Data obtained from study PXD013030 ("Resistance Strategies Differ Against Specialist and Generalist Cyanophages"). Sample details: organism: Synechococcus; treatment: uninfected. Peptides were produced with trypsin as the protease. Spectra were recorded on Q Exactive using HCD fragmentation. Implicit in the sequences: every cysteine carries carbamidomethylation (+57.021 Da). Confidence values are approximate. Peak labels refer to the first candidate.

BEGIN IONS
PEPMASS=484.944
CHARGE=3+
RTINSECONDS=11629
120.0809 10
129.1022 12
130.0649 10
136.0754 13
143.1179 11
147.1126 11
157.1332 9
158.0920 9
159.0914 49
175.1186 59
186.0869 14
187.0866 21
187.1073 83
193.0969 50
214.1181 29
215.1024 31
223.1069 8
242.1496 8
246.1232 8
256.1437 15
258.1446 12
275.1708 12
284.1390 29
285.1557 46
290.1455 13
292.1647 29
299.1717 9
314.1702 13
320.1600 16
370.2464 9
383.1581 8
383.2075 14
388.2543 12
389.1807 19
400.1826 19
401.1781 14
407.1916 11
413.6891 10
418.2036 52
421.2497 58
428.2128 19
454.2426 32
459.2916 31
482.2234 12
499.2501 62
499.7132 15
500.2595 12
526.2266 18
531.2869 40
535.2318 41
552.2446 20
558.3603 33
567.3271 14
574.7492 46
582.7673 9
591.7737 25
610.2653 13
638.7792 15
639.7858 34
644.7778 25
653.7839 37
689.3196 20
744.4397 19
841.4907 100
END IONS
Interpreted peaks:
y1 +K: 147.1126
y2 +Q: 275.1708
y3 +I: 388.2543
y4 +A: 459.2916
y5 +V: 558.3603
y6 +W: 744.4397
y7 +P: 841.4907
y7^2: 421.2497
b2 +DV: 215.1024
b3 +V: 314.1702
b4 +N: 428.2128
b5 +A: 499.2501
y1-H2O: 129.1022
y2-NH3: 258.1446
y3-H2O: 370.2464
b5-NH3: 482.2234
a2: 187.1073
VNA internal: 285.1557
NAI internal: 299.1717
PWV internal: 383.2075
PWVA internal: 454.2426
PWVAI internal: 567.3271
immonium W: 159.0914
Peptide candidates:
  DVVNAIPWVAIQK (firm, 99%)
PTMs: none; Calculated mass: 1451.8136 Da; Bonds covered: 11 of 12; Residues the ladder does not order: D1-V2